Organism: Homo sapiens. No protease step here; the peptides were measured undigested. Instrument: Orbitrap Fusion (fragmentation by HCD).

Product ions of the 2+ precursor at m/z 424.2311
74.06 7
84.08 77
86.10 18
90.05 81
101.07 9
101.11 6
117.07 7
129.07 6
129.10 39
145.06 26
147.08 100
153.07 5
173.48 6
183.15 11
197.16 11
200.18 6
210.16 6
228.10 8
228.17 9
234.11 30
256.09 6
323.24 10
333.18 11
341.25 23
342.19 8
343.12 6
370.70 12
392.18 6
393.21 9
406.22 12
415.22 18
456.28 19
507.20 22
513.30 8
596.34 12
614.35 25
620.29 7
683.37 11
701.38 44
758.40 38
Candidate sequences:
  KVIDGTSGA (99%)
Monoisotopic mass: 846.4447 Da
Precursor mass error: +3.5 ppm
Bonds covered: 7 of 8
From protein: Dual E2 ubiquitin-conjugating enzyme/E3 ubiquitin-protein ligase BIRC6 (BIRC6, Q9NR09)
Location: 92-100
Organism: Homo sapiens
Precursor neutral mass: 846.448 Da
Assignments: Imm-T = 74.06 | Imm-K-NH3 = 84.08 | Imm-L/I = 86.10 | y1 = 90.05 | a1 = 101.11 | internal-SG-CO = 117.07 | y2-H2O = 129.07 | internal-SG = 145.06 | y2 = 147.08 | a2 = 200.18 | b2-H2O = 210.16 | b2 = 228.17 | y3 = 234.11 | b3-H2O = 323.24 | b3 = 341.25 | b7-H2O 2+ = 342.19 | b8-H2O 2+ = 370.70 | y5 = 392.18 | p-H2O 2+ = 415.22 | b4 = 456.28 | y6 = 507.20 | b5 = 513.30 | b6-H2O = 596.34 | b6 = 614.35 | y7 = 620.29 | b7-H2O = 683.37 | b7 = 701.38 | b8 = 758.40